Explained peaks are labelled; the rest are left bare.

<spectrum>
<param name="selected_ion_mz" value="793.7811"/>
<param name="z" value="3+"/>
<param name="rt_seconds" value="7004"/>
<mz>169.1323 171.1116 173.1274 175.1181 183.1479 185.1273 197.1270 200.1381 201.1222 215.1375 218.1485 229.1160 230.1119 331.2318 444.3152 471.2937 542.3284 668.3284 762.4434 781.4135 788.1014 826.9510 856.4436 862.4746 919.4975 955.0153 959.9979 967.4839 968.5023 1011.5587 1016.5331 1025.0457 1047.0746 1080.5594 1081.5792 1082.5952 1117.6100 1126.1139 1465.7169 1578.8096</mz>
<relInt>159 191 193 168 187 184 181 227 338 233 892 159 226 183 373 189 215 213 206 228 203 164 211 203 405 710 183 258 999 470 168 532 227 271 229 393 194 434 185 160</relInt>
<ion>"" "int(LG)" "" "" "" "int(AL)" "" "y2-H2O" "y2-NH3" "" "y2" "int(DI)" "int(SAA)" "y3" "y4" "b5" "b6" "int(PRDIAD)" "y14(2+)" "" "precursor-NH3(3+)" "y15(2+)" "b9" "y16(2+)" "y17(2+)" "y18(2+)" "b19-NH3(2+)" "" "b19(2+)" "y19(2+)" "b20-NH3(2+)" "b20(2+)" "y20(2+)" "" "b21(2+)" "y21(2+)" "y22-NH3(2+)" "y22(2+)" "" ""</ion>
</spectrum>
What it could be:
  KSAALANAELGELPRDIADLIAK [very strong, 99%]
Modifications: none
Formula: C104H179N29O34
Precursor mass error: +1.9 ppm
Measured neutral mass: 2378.321 Da

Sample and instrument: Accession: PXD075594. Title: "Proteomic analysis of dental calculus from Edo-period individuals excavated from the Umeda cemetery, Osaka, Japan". Recorded for this sample: organism: Homo sapiens; material: dental calculus (archaeological). The protease used was trypsin. Instrument and fragmentation method: Q Exactive Plus, HCD.